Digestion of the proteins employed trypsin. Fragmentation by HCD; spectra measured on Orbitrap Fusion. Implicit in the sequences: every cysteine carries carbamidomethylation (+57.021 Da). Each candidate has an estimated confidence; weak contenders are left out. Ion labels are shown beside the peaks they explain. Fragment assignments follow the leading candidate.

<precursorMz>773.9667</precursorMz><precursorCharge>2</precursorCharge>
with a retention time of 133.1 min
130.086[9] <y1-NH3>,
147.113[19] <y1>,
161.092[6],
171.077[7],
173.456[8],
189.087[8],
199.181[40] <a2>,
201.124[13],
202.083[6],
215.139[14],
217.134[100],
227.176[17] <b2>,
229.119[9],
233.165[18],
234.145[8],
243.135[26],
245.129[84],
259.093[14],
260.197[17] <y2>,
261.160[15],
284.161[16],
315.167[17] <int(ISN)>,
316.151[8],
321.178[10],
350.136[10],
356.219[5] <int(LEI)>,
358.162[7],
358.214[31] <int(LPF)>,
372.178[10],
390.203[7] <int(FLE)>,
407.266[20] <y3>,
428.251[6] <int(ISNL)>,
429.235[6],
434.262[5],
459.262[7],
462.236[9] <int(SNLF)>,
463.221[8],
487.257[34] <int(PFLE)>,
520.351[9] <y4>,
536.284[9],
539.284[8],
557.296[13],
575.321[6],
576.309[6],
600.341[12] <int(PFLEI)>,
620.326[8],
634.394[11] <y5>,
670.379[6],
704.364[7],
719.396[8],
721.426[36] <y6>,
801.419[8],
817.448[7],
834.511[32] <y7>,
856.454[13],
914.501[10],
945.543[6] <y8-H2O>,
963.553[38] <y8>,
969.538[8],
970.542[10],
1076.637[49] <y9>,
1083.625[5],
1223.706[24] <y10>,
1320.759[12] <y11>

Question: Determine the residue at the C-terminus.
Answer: Residue: lysine (K).

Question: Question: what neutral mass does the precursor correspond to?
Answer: A neutral mass of 1545.919 Da follows from (m/z − 1.00728) × 2.

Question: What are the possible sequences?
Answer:
1. ILPFLEISNLFLK [very strong]
Another precursor seems to contribute: STLEEVIFSDLIIHVADISSK (3+, m/z 772.75): b2 189.09 | y2 234.15 | y3 321.18 | y4 434.26 | y6 620.33 | y7 719.40 | y8 856.45 | y9 969.54